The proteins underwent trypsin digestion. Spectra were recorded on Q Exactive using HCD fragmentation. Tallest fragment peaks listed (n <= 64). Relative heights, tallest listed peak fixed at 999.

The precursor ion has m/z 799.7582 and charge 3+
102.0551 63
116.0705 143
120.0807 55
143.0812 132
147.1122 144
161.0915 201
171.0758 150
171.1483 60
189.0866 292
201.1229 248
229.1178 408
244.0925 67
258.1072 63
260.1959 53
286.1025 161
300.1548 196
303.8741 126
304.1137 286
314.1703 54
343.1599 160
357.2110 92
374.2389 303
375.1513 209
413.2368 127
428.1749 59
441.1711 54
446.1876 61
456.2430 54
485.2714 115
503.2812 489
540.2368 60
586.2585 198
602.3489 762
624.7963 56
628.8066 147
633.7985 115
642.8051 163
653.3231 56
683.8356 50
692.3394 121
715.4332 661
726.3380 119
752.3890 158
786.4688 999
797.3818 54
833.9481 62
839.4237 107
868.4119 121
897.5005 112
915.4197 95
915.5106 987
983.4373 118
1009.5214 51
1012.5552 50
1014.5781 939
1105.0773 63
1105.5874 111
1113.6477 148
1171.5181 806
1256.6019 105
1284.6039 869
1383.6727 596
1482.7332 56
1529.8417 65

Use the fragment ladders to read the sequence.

The precursor m/z of 799.7582 at charge 3+ translates to a neutral mass of 2396.253 Da.

y ions: C-terminus first, starting mass water plus a proton (19.018):
y1 147.1122: +128.0944 = K
y2 260.1959: +113.0837 = L/I
y3 374.2389: +114.0430 = N
y4 503.2812: +129.0423 = E
y5 602.3489: +99.0677 = V
y6 715.4332: +113.0843 = L/I
y7 786.4688: +71.0356 = A
y8 915.5106: +129.0418 = E
y9 1014.5781: +99.0675 = V
y10 1113.6477: +99.0696 = V
y ion 1529.8417: +416.1940 = a stretch of undetermined residues
MH+ minus the last y ion: 867.42 = a stretch of undetermined residues

b series, reading in from the N-terminus, initial value a proton (1.007):
b2 189.0866: +188.0793 = possibly G + M, or S + T
b3 304.1137: +115.0271 = D
b4 375.1513: +71.0376 = A
b5 446.1876: +71.0363 = A
b ion 868.4119: +422.2243 = a stretch of undetermined residues
b ion 1171.5181: +303.1062 = a stretch of undetermined residues
b ion 1284.6039: +113.0858 = L/I
b ion 1383.6727: +99.0688 = V
b ion 1482.7332: +99.0605 = V

The steps fix <188.0793>DAA<422.2243><303.1062>LVVEALVENLK, where a mass stands for residues that they leave open. Each L may be isoleucine.

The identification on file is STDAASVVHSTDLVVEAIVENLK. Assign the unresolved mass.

ST accounts for the 188.0793 gap (calc. 188.080).
SVVH accounts for the 422.2243 gap (calc. 422.228).
STD accounts for the 303.1062 gap (calc. 303.107).
Peptide mass: 2396.243 Da (calculated).

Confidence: almost certain
Assignments: imm E (102.06), internal-AA (143.08), y1 (147.11), a2 (161.09), b2-H2O (171.08), b2 (189.09), internal-DL-CO (201.12), internal-DL (229.12), internal-EN (244.09), internal-DAA (258.11), y2 (260.20), b3-H2O (286.10), internal-VEA (300.15), b3 (304.11), internal-EAI (314.17), internal-VEN (343.16), y3-NH3 (357.21), y3 (374.24), b4 (375.15), internal-VEAI (413.24), b5-H2O (428.17), internal-HSTD (441.17), b5 (446.19), internal-IVEN (456.24), y4-H2O (485.27), y4 (503.28), b12^2 (586.26), y5 (602.35), b13-H2O^2 (633.80), b13^2 (642.81), b14^2 (692.34), y6 (715.43), y7 (786.47), b16-H2O^2 (797.38), y15^2 (833.95), b9 (868.41), y8-H2O (897.50), y8 (915.51), y9 (1014.58), y21^2 (1105.08), y21^2 isotope (1105.59), y10 (1113.65), b12 (1171.52), a13 (1256.60), b13 (1284.60), b14 (1383.67), b15 (1482.73), y14 (1529.84)